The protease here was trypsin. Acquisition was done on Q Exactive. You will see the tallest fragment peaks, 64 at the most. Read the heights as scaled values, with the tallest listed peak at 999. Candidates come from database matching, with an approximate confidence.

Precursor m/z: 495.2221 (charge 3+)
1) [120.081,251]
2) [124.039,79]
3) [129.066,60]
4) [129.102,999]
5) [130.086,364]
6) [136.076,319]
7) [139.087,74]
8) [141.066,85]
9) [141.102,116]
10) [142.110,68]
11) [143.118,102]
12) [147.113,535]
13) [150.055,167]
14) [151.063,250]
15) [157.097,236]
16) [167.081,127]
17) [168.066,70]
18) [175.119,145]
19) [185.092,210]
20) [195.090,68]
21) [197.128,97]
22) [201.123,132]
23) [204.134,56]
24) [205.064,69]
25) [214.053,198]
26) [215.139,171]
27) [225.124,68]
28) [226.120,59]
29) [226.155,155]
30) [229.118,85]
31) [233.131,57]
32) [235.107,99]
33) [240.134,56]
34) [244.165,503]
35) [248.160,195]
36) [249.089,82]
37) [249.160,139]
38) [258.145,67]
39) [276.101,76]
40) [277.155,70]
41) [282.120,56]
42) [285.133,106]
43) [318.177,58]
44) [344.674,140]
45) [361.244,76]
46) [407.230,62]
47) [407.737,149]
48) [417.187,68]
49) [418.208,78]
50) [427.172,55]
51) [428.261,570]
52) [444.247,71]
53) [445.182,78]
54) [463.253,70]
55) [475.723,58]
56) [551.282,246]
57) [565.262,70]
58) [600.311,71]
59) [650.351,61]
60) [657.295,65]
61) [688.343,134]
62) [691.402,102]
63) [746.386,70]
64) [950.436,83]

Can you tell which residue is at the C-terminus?
Lysine [K].

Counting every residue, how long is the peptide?
Number of residues: 13.

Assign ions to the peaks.
y1-H2O = 129.102; y1 = 147.113; y2 = 244.165; y1-NH3 = 130.086; imm Y = 136.076; imm F = 120.081; y5 = 551.282; b2-CH4SO = 185.092; y2-H2O = 226.155; y6^2 = 344.674; y6 = 688.343; y8 = 950.436; b2 = 249.089; internal-HGSY = 445.182; y7^2 = 418.208; y3 = 407.230; y8^2 = 475.723; internal-HGS = 282.120

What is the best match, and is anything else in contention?
1. TM(+15.99)GDIDFHGSYPK [high, 99%]

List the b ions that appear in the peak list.
b2.